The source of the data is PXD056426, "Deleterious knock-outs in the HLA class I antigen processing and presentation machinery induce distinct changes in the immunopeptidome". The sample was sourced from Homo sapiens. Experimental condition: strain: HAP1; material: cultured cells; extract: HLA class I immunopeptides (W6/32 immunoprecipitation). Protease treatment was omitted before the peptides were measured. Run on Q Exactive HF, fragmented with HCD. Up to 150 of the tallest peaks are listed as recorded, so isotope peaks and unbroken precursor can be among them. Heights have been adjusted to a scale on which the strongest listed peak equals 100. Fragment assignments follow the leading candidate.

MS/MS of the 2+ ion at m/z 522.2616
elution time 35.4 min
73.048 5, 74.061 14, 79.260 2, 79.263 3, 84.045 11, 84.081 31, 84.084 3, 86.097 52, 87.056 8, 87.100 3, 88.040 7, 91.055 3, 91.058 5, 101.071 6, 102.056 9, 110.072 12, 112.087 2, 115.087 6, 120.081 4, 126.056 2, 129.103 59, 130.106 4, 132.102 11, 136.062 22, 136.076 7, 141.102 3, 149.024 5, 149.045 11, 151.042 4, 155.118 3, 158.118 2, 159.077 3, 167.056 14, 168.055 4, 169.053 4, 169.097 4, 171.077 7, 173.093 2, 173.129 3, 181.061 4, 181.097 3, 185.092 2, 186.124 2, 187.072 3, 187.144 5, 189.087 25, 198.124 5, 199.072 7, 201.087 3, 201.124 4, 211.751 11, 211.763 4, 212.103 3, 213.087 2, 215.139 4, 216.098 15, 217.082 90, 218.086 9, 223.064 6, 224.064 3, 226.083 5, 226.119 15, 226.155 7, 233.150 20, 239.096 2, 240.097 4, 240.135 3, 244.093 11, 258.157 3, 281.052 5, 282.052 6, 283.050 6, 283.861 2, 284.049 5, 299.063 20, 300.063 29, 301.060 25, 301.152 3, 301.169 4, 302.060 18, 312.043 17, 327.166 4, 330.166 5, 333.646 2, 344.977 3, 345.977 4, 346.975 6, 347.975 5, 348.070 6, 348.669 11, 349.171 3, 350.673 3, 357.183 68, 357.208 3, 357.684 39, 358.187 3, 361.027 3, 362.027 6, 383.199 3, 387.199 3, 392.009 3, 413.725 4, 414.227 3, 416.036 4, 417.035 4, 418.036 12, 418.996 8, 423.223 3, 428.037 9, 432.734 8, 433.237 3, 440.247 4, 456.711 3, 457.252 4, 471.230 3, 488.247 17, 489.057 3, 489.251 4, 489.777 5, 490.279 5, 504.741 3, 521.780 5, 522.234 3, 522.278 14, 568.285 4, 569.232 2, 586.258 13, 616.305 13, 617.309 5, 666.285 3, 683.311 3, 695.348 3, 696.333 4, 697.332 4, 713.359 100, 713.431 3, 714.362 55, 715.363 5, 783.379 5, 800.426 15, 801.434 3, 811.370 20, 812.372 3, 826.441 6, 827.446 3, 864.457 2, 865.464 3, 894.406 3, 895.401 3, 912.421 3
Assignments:
74.061,immonium T
84.045,immonium E-H2O
86.097,immonium L/I
87.056,a1
87.100,immonium L/I M+1
88.040,immonium D
101.071,immonium Q
102.056,immonium E
112.087,immonium R-NH3
132.102,y1
215.139,y2-H2O
216.098,a2
226.083,b2-H2O
233.150,y2
244.093,b2
333.646,b6-NH3²⁺
440.247,y4-H2O
456.711,b8²⁺
471.230,b4
569.232,b5-NH3
586.258,b5
666.285,b6-NH3
683.311,b6
783.379,a7
800.426,y7
801.434,y7 M+1
811.370,b7
812.372,b7 M+1
894.406,b8-H2O
912.421,b8
Possible identities: {"NEARDPQTL": "99%"}
Calculated mass: 1042.5043 Da
Precursor error: +4.1 ppm
Intensity explained: 19%
Cleavages seen: 6 of 8
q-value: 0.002
From protein: Rab effector MyRIP (MYRIP, Q8NFW9)
Position in protein: 567-575
Protein's organism: Homo sapiens
Order not fixed by the main ion series: N1-E2, A3-R4